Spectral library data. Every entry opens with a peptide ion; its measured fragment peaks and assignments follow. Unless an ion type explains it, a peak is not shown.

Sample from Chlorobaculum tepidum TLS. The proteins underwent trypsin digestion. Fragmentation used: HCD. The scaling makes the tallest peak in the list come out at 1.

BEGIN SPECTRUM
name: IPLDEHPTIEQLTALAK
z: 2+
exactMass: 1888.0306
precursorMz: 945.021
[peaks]
  183.149	0.18 = a2
  200.139	0.10 = y2-H2O
  211.144	0.15 = b2
  218.150	0.30 = y2
  267.109	0.13 = int. EH
  326.171	0.23 = int. PLD
  331.233	0.15 = y3
  382.136	0.13 = int. DEH
  402.269	0.13 = y4
  439.255	0.17 = b4
  455.213	0.27 = int. PLDE
  503.317	0.17 = y5
  568.300	0.13 = b5
  569.295	0.18 = int. PTIEQ
  573.302	0.09 = b10 2+
  592.274	0.36 = int. PLDEH
  616.403	0.10 = y6
  637.326	0.40 = b11 2+
  677.360	0.36 = a6
  682.377	0.11 = int. PTIEQL
  693.870	0.09 = b12 2+
  705.356	0.42 = b6
  735.387	0.37 = b13-H2O 2+
  888.477	0.31 = y16 2+
  903.458	0.17 = b8
  1016.541	0.17 = b9
  1087.635	0.17 = y10
  1145.577	0.18 = b10
  1184.690	1.00 = y11
  1273.644	0.21 = b11
  1558.810	0.14 = b14
  1671.906	0.11 = b15
END SPECTRUM
Confidence in the match: 99%